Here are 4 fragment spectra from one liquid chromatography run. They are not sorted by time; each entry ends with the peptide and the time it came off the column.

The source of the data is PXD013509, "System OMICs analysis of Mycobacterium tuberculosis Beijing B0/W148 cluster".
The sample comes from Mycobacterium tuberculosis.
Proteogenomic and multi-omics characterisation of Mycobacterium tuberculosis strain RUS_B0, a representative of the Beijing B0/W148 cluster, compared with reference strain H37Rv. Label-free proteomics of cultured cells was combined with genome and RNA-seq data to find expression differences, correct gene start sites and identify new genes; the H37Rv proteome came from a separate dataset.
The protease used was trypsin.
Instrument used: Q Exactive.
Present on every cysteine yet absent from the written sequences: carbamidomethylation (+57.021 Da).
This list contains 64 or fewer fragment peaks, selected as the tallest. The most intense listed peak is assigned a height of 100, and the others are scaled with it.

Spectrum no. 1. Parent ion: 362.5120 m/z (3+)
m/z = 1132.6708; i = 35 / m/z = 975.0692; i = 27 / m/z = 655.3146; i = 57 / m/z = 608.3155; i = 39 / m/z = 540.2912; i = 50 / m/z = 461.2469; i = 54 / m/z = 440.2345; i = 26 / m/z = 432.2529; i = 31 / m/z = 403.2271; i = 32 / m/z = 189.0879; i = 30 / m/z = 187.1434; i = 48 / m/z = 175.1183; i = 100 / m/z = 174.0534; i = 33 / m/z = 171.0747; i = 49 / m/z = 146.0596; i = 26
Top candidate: TDTLDHIDR
Reliability: confident
Labelled peaks: 175.1183 = y1; 189.0879 = a2; 403.2271 = y3; 540.2912 = y4; 655.3146 = y5
Retention time: 18.8 min

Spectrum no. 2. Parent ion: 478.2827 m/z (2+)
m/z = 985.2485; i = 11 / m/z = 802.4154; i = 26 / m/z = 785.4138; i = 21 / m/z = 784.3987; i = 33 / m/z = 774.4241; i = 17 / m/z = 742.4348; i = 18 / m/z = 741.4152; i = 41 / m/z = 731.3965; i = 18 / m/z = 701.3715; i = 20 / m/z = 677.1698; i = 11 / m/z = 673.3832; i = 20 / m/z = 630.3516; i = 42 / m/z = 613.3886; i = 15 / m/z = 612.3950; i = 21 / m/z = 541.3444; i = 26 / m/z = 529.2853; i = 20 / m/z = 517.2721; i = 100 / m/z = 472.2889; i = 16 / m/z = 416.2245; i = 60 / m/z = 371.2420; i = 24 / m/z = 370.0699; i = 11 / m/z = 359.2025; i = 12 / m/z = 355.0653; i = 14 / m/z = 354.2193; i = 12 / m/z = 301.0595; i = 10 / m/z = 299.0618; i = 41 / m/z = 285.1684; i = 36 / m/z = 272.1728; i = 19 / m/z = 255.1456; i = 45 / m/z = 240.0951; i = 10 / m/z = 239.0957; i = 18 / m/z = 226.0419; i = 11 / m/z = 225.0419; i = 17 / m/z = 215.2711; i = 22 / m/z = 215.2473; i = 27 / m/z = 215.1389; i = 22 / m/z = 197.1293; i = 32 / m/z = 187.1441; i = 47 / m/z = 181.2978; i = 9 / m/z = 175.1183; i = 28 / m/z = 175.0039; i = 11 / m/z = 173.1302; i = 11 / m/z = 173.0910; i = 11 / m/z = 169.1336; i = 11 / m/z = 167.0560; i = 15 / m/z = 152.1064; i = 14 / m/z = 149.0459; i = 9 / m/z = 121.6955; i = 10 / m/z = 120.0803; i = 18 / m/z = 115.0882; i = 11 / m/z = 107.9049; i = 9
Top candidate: LTEAGIPVR
Reliability: confident
Labelled peaks: 175.1183 = y1; 187.1441 = a2; 197.1293 = b2-H2O; 215.1389 = b2; 354.2193 = y3-NH3; 371.2420 = y3; 541.3444 = y5; 612.3950 = y6; 741.4152 = y7
Probably mixed in: RQPFTATITGSPR, charge 3, m/z 477.93; its peaks: 272.1728 = y2; 285.1684 = b2; 359.2025 = y3; 416.2245 = y4; 517.2721 = y5; 529.2853 = b4; 630.3516 = y6; 701.3715 = b6; 802.4154 = b7
Retention time: 26.2 min

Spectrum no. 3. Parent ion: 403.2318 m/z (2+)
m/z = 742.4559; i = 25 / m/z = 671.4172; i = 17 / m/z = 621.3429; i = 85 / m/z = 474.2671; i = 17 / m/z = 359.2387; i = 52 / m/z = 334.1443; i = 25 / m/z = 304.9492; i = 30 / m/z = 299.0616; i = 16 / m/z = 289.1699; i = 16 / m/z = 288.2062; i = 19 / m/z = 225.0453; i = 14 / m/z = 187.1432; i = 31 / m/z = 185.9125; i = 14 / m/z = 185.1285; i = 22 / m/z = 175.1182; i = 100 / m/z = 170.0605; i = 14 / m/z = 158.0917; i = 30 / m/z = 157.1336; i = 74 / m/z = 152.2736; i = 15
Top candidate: AIFDALR
Reliability: confident
Labelled peaks: 157.1336 = a2; 158.0917 = y1-NH3; 175.1182 = y1; 185.1285 = b2; 288.2062 = y2; 359.2387 = y3; 474.2671 = y4; 621.3429 = y5
Retention time: 56.5 min

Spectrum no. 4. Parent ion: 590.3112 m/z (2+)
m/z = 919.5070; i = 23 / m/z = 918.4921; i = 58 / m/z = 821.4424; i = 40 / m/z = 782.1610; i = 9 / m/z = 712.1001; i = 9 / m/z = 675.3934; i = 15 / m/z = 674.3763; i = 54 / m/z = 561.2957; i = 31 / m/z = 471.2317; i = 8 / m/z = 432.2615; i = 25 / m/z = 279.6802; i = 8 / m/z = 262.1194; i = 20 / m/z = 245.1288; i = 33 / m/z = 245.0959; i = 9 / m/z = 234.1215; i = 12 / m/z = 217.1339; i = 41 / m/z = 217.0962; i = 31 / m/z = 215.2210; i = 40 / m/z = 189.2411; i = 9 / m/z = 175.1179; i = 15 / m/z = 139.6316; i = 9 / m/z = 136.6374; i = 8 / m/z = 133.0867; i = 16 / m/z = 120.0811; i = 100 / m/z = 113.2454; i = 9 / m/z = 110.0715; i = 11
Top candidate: FNPFLEGLSR
Reliability: confident
Labelled peaks: 120.0811 = F immonium; 175.1179 = y1; 234.1215 = a2; 245.0959 = b2-NH3; 245.1288 = y2-NH3; 262.1194 = b2; 432.2615 = y4; 561.2957 = y5; 674.3763 = y6; 821.4424 = y7; 918.4921 = y8
Retention time: 58.2 min